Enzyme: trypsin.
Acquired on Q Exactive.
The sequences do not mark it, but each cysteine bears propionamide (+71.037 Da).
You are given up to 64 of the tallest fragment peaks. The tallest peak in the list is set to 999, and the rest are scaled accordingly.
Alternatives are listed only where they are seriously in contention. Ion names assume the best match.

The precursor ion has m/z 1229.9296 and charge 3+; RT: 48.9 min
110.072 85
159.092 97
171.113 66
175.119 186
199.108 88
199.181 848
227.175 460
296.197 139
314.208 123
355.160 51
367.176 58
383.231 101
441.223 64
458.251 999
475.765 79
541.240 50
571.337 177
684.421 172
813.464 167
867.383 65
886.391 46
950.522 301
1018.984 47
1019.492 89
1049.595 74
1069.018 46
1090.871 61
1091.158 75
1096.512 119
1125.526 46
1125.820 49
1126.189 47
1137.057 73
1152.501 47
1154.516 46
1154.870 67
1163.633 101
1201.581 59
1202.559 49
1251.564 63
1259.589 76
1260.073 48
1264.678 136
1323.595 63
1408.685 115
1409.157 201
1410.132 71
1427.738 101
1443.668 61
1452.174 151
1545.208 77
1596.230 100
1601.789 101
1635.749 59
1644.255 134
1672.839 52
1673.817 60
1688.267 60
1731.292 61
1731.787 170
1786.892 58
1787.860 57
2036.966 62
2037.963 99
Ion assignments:
y3 458.25
a2 199.18
b2 227.18
y7 950.52
y1 175.12
y4 571.34
y5 684.42
y29²⁺ iso1 1731.79
y6 813.46
y24²⁺ 1452.17
b3-H2O 296.20
y10 1264.68
y27²⁺ 1644.26
b3 314.21
y11 1427.74
y12 1601.79
y9 1163.63
b4-H2O 383.23
y16 iso1 2037.96
Imm-W 159.09
y16²⁺ iso1 1019.49
int. PT 199.11
Imm-H 110.07
y7²⁺ 475.77
y25²⁺ 1545.21
y8 1049.60
y18²⁺ 1137.06
int. GL 171.11
y3-NH3 441.22
y21²⁺ 1323.60
y16 2036.97
y29²⁺ 1731.29
y24-NH3²⁺ 1443.67
y27-NH3²⁺ 1635.75
y19²⁺ 1201.58
y14 1786.89
y30²⁺ 1787.86
y13 1672.84
y16²⁺ 1018.98
y28³⁺ 1125.53
Proposed sequence: IISSPTWSGLEDEHVSYNACYTNVHELIPWR (very strong)
Modifications: only the fixed ones
Theoretical neutral mass: 3686.7464 Da
Explained intensity: 78%
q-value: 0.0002
Neutral mass: 3686.767 Da
Order not shown by the fragments: P5-T6, S8-L10, E11-D12, H14-V15, S16-Y17, P29-W30